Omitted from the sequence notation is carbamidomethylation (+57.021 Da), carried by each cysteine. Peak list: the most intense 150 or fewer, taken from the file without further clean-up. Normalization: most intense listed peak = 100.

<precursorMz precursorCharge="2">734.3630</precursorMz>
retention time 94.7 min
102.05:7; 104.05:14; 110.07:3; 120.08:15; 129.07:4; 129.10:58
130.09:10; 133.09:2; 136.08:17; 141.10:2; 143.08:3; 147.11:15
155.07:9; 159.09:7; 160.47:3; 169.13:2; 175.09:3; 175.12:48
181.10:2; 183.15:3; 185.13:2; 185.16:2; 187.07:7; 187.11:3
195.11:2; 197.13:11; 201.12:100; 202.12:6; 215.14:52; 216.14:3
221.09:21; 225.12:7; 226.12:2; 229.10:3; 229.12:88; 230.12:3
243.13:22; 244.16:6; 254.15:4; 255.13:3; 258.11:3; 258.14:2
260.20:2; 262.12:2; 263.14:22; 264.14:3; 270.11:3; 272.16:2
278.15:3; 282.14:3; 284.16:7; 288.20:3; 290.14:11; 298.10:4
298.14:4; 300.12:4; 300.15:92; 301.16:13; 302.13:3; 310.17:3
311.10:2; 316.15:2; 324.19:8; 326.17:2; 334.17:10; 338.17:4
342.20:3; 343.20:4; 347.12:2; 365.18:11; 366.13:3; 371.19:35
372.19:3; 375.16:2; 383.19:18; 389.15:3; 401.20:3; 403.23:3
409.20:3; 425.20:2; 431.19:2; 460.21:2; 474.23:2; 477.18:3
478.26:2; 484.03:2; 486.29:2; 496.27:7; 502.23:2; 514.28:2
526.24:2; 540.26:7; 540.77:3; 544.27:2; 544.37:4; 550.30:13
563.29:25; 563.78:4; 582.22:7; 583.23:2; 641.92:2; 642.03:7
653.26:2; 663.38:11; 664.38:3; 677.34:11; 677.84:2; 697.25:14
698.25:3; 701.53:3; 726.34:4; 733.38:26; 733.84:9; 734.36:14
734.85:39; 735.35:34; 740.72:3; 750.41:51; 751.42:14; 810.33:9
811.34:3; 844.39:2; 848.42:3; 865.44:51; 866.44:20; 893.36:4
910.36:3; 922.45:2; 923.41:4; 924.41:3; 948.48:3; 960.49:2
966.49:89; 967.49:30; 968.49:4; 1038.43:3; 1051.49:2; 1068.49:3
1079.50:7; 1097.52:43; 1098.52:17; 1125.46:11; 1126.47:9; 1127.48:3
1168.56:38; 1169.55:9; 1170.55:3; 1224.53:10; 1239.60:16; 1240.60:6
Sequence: DIAAMTN(+0.98)SLFIDR
Reliability: 0.99
PTMs: deamidation on N7 | Formula: C63H102N16O22S | Error: +2.7 ppm | Backbone bonds with an ion: 11 of 12 | From protein: Tektin-4 (TEKT4, Q8WW24) | Protein positions: 403-415 | Taxon: Homo sapiens | Precursor neutral mass: 1466.711 Da
What each peak is: 104.05 = Imm-M, 120.08 = Imm-F, 143.08 = internal AA, 175.12 = y1, 185.13 = internal IA, 201.12 = a2, 202.12 = a2 isotope, 229.12 = b2, 230.12 = b2 isotope, 282.14 = b3-18, 290.14 = y2, 298.14 = internal N(+0.98)SL-18, 300.15 = b3, 301.16 = b3 isotope, 316.15 = internal N(+0.98)SL, 343.20 = a4, 371.19 = b4, 372.19 = b4 isotope, 403.23 = y3, 502.23 = b5, 540.26 = y9-18^2, 550.30 = y4, 663.38 = y5, 664.38 = y5 isotope, 750.41 = y6, 751.42 = y6 isotope, 848.42 = y7-17, 865.44 = y7, 866.44 = y7 isotope, 948.48 = y8-18, 966.49 = y8, 967.49 = y8 isotope, 968.49 = y8 2nd isotope, 1097.52 = y9, 1098.52 = y9 isotope, 1168.56 = y10, 1239.60 = y11, 1240.60 = y11 isotope

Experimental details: Sample from Homo sapiens. Sample conditions: material: ejaculated spermatozoa. The protease here was trypsin. Fragmentation = HCD.